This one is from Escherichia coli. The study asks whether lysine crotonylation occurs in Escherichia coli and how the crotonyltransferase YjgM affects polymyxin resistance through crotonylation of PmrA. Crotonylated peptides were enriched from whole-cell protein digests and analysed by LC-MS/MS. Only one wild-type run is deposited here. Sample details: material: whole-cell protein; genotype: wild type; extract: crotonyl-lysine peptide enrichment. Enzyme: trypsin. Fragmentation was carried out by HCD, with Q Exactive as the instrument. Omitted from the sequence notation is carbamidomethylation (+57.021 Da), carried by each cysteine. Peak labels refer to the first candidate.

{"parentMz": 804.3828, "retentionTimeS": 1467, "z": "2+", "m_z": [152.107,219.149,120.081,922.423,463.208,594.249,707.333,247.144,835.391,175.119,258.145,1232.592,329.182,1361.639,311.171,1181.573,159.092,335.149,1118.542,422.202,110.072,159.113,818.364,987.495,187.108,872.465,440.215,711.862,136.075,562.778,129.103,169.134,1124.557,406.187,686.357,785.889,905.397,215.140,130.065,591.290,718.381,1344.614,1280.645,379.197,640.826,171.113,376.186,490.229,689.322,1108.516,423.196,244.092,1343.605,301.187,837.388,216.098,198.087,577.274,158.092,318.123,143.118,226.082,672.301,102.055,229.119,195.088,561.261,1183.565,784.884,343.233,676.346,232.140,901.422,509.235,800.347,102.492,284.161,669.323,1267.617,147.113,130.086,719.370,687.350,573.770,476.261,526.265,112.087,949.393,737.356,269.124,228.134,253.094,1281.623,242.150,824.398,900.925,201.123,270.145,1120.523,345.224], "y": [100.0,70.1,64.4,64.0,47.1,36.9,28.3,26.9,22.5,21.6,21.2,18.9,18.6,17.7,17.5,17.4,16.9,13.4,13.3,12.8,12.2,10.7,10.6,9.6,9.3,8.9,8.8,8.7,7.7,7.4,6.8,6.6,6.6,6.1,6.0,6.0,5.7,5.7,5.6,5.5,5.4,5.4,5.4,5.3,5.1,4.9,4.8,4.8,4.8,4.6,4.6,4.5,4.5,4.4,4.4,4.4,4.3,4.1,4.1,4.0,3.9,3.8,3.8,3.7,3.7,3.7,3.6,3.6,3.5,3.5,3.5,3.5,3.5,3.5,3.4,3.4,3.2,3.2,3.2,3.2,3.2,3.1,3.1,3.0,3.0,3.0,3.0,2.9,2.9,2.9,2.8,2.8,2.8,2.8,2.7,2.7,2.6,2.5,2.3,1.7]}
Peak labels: y1 +R = 175.12 | y2 +C = 335.15 | y3 +A = 406.19 | y4 +G = 463.21 | y5 +M = 594.25 | y6 +L = 707.33 | y7 +Q = 835.39 | y8 +S = 922.42 | y9 +K(+68.03) = 1118.54 | y10 +N = 1232.59 | y11 +E = 1361.64 | b2 +FV = 247.14 | b3 +E = 376.19 | b4 +N = 490.23 | b5 +K(+68.03) = 686.36 | y1-NH3 = 158.09 | y2-NH3 = 318.12 | y7-NH3 = 818.36 | y8-NH3 = 905.40 | y11-NH3 = 1344.61 | b5-NH3 = 669.32 | a2 = 219.15 | int(SQ-H2O) = 198.09 | int(VE-CO) = 201.12 | int(SQ) = 216.10 | int(EN-H2O) = 226.08 | int(VE) = 229.12 | int(QL) = 242.15 | int(EN) = 244.09 | int(K(+68.03)S) = 284.16 | int(NK(+68.03)) = 311.17 | int(SQL) = 329.18 | int(ENK(+68.03)-H2O) = 422.20 | int(ENK(+68.03)) = 440.22 | int(NK(+68.03)SQ) = 526.27 | Imm-E = 102.06 | Imm-R-NH3 = 112.09 | Imm-F = 120.08
Call: FVENK(+68.03)SQLMGACR (fairly high, 90%)
Formula: C68H110N20O21S2 | Mass error: -5.3 ppm | Backbone bonds with an ion: 11 of 12 | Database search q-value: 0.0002 | Protein's organism: Escherichia coli | Observed mass: 1606.751 Da